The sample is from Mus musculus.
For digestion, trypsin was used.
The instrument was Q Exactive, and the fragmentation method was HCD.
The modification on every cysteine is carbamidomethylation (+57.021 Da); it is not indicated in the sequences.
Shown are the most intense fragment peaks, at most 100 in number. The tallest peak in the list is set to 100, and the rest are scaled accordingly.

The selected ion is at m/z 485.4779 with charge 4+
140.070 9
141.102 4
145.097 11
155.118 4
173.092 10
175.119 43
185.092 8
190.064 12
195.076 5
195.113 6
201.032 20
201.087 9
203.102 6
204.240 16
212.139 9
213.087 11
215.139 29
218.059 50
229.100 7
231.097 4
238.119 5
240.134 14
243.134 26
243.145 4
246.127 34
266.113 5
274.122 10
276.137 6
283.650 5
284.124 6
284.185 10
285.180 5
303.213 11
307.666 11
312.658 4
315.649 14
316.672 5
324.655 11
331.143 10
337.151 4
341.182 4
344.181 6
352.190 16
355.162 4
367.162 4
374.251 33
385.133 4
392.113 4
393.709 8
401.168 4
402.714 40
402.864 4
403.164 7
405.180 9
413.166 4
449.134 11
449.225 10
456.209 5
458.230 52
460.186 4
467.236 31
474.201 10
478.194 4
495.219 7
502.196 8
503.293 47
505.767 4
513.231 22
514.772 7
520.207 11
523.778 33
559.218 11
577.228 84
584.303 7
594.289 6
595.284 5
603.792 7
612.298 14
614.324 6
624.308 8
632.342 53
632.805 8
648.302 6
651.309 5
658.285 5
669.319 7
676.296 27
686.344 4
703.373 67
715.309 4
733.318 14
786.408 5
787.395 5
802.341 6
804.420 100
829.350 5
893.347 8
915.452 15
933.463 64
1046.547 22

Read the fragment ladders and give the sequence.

Precursor m/z 485.4779 at 4+ works out to 1937.882 Da neutral mass.

The y series is read from the C-terminus and starts from water plus a proton (19.018):
y1 175.119: +156.101 = R
y2 303.213: +128.094 = K
y3 374.251: +71.038 = A
y4 503.293: +129.042 = E
y5 632.342: +129.049 = E
y6 703.373: +71.031 = A
y7 804.420: +101.047 = T
y8 933.463: +129.043 = E
y9 1046.547: +113.084 = L/I
Taking the last y ion from MH+ leaves 892.34 = an unread stretch

b series (read from the N-terminus; start 1.007, a proton):
b2 276.137: +275.130 = possibly F + Q, or K + M(+15.99)
b3 405.180: +129.043 = E
b4 520.207: +115.027 = D
b5 577.228: +57.021 = G
b6 676.296: +99.068 = V
b7 733.318: +57.022 = G
b8 893.347: +160.029 = C(+57.02)

Together the steps give [275.130 Da]EDGVGCLETAEEAKR, with each open stretch written as its mass. Each L may be isoleucine.

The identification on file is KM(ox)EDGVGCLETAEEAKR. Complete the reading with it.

Gap 275.130 -> KM(ox) (275.130)
The peptide's calculated mass is 1937.882 Da.

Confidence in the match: 0.99
Peak labels: 175.119 -> y1 | 303.213 -> y2 | 374.251 -> y3 | 503.293 -> y4 | 632.342 -> y5 | 316.672 -> y5^2 | 703.373 -> y6 | 352.190 -> y6^2 | 804.420 -> y7 | 402.714 -> y7^2 | 933.463 -> y8 | 467.236 -> y8^2 | 1046.547 -> y9 | 523.778 -> y9^2 | 603.792 -> y10^2 | 402.864 -> y10^3 | 276.137 -> b2 | 405.180 -> b3 | 520.207 -> b4 | 577.228 -> b5 | 676.296 -> b6 | 733.318 -> b7 | 367.162 -> b7^2 | 893.347 -> b8 | 243.145 -> y4-H2O^2 | 614.324 -> y5-H2O | 307.666 -> y5-H2O^2 | 686.344 -> y6-NH3 | 786.408 -> y7-H2O | 787.395 -> y7-NH3 | 393.709 -> y7-H2O^2 | 915.452 -> y8-H2O | 458.230 -> y8-H2O^2 | 514.772 -> y9-H2O^2 | 595.284 -> y10-NH3^2 | 212.139 -> b2-CH4SO | 341.182 -> b3-CH4SO | 456.209 -> b4-CH4SO | 502.196 -> b4-H2O | 513.231 -> b5-CH4SO | 559.218 -> b5-H2O | 612.298 -> b6-CH4SO | 658.285 -> b6-H2O | 669.319 -> b7-CH4SO | 715.309 -> b7-H2O | 829.350 -> b8-CH4SO | 648.302 -> a6 | 145.097 -> int TA-CO | 173.092 -> int TA | 190.064 -> int GC-CO | 201.087 -> int AE | 203.102 -> int ET-CO | 213.087 -> int ET-H2O | 215.139 -> int LE-CO | 218.059 -> int GC | 231.097 -> int ET | 243.134 -> int LE | 246.127 -> int CL-CO | 274.122 -> int CL | 331.143 -> int GCL | 344.181 -> int LET | 392.113 -> int M(ox)ED | 401.168 -> int EDGV | 403.164 -> int CLE | 449.134 -> int M(ox)EDG | 460.186 -> int GCLE